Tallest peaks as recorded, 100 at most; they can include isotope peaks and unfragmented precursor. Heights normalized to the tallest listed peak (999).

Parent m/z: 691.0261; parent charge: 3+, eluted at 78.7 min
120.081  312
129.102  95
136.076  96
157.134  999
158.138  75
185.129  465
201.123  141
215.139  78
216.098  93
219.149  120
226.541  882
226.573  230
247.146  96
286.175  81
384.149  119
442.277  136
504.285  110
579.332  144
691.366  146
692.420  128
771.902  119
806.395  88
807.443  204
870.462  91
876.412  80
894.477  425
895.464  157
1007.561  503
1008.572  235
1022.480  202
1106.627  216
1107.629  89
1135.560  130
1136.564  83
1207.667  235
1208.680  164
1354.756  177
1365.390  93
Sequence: ALENTGMFTVLSDIHRPVA
Confidence: confident, 99%
Modified residues: none | Formula: C91H147N25O28S | Error: -0.2 ppm | Matched intensity: 64% | Bonds covered: 11 of 18 | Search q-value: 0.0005 | Termini: one end was not made by the enzyme | Residues the ladder does not order: A1-L2, E3-T5, G6-M7, D13-I14, P17-A19
Peaks accounted for: 157.134 = a2, 1007.561 = y9, 185.129 = b2, 894.477 = y8, 120.081 = imm F, 1008.572 = y9 iso1, 1207.667 = y11, 1106.627 = y10, 807.443 = y7, 1354.756 = y12, 1208.680 = y11 iso1, 579.332 = y5, 201.123 = int(TV), 442.277 = y4, 771.902 = y14^2+, 504.285 = y9^2+, 216.098 = int(NT), 1107.629 = y10 iso1, 806.395 = b15-H2O^2+, 286.175 = y3, 158.138 = a2 iso1

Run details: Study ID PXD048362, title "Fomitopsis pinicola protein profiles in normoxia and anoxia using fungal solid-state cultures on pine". Biological source: Fomitopsis pinicola. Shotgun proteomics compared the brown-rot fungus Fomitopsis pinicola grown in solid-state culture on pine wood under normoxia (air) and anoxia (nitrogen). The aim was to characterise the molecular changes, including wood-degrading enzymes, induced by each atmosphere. Enzyme: trypsin. Recorded on Orbitrap Exploris 480.